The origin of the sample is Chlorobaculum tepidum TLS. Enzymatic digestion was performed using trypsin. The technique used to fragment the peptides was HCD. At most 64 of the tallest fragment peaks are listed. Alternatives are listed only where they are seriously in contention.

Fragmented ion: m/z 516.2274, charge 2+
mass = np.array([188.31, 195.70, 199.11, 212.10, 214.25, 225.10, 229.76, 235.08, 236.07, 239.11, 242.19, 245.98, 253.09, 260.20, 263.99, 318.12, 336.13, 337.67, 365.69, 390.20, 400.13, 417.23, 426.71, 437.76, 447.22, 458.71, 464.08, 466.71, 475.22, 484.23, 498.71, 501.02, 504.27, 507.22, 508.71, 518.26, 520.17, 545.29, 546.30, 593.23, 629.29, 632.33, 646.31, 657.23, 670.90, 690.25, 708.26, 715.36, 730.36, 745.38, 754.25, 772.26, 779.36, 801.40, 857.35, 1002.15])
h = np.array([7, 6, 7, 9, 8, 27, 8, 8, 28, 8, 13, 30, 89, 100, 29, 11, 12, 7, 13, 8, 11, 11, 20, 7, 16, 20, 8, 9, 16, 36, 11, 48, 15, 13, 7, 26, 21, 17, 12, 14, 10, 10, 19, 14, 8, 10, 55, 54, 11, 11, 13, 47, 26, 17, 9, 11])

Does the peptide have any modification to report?
Yes. On the peptide: oxidation on M3.

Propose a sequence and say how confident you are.
DHM[Oxidation]QEDLK (confidence 99%)

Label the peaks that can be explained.
y2	260.20
b2	253.09
b6-CH4SO	708.26
y6-CH4SO	715.36
b6	772.26
prec-CH4SO^2	484.23
a2	225.10
y6	779.36
internal M[Oxidation]QED	520.17
y7-CH4SO^2	426.71
y7^2	458.71
y4	504.27
b5-CH4SO	593.23
b5	657.23
b6-H2O	754.25
y2-H2O	242.19
prec-H2O^2	507.22
b3-CH4SO	336.13
b3	400.13
y5	632.33
b2-H2O	235.08

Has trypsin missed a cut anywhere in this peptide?
Missed sites: 0.

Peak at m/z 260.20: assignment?
m/z 260.20 corresponds to y2, i.e. the last 2 residues (LK), charge 1+.

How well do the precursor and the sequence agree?
Expected m/z 516.2268; deviation +1.2 ppm.

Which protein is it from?
Transcriptional regulator (CT1571, Q8KC55), residues 210 to 217.